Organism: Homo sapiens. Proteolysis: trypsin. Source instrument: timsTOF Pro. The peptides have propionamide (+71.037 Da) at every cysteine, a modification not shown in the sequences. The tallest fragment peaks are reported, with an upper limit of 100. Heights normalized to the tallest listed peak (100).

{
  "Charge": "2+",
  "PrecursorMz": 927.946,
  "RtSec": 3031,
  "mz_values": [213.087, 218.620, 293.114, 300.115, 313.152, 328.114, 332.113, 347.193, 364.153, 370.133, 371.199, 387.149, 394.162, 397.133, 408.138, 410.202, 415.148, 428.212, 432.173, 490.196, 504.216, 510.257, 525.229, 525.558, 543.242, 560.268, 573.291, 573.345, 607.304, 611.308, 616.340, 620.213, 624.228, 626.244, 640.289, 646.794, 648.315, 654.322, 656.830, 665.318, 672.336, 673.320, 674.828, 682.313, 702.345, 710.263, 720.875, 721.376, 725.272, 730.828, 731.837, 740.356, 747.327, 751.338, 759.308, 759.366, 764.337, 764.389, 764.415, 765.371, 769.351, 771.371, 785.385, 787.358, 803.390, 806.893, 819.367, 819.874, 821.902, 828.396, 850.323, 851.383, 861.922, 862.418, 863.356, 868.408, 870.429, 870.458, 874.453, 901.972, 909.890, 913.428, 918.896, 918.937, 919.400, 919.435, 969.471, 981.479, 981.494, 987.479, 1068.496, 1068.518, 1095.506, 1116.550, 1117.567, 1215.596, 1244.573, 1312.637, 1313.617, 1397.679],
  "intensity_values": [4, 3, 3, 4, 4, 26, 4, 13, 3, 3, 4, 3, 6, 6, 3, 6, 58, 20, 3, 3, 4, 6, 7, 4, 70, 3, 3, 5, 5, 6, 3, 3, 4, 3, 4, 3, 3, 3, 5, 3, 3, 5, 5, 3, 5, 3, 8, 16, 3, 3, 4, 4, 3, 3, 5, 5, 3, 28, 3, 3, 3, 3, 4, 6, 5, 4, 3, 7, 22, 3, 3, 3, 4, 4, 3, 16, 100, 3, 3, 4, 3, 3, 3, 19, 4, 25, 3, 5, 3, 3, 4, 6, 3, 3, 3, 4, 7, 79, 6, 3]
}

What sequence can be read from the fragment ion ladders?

Precursor m/z 927.946, charge 2+, neutral mass 1853.877 Da.

Start at 19.018 (water plus a proton) and follow the y series from the C-terminus:
y(n) 347.193: +328.175 = a stretch of undetermined residues
y(n) 510.257: +163.064 = Y
y(n) 611.308: +101.051 = T
y(n) 740.356: +129.048 = E
y(n) 868.408: +128.052 = Q
y(n) 981.494: +113.086 = L/I
y(n) 1068.518: +87.024 = S
y(n) 1215.596: +147.078 = F
y(n) 1312.637: +97.041 = P
MH+ exceeds the last y ion by 542.25, corresponding to a stretch of undetermined residues

b ladder from the N-terminus, baseline proton = 1.007:
b2 213.087: +212.080 = tentatively D + P, order unknown
b3 328.114: +115.027 = D
b4 415.148: +87.034 = S
b5 543.242: +128.094 = K
b6 640.289: +97.047 = P
b7 787.358: +147.069 = F
b9 987.479: +200.121 = tentatively L/I + S, or T + V, order unknown
b11 1244.573: +257.094 = tentatively E + Q, order unknown

Sequence with mass gaps: [212.080]DSKPFSLQETY[328.175]. Mass does not tell L from I, so L stands for either.

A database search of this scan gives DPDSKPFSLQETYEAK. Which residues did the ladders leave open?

212.080 = DP (calculated 212.080)
328.175 = EAK (calculated 328.175)
Calculated mass 1853.868 Da; observed 1853.877 Da.

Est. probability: 99%
Explained peaks:
- 213.087: b2
- 293.114: YE internal
- 300.115: a3
- 328.114: b3
- 347.193: y3
- 364.153: YEA internal
- 387.149: a4
- 394.162: ETY internal
- 397.133: b4-H2O
- 415.148: b4
- 428.212: PDSK internal
- 510.257: y4
- 525.229: b5-H2O
- 543.242: b5
- 611.308: y5
- 640.289: b6
- 648.315: y11-NH3(2+)
- 656.830: y11(2+)
- 672.336: PDSKPF internal
- 673.320: b12(2+)
- 702.345: PFSLQE internal
- 720.875: y12(2+)
- 740.356: y6
- 759.366: a7
- 764.389: y13(2+)
- 769.351: b7-H2O
- 787.358: b7
- 819.367: b14(2+)
- 821.902: y14(2+)
- 851.383: y7-NH3
- 861.922: y15-NH3(2+)
- 862.418: y15-NH3(2+) 13C
- 868.408: y7
- 870.429: y15(2+)
- 918.937: parent-H2O(2+)
- 919.435: parent-NH3(2+)
- 969.471: b9-H2O
- 981.494: y8
- 987.479: b9
- 1068.518: y9
- 1215.596: y10
- 1244.573: b11
- 1312.637: y11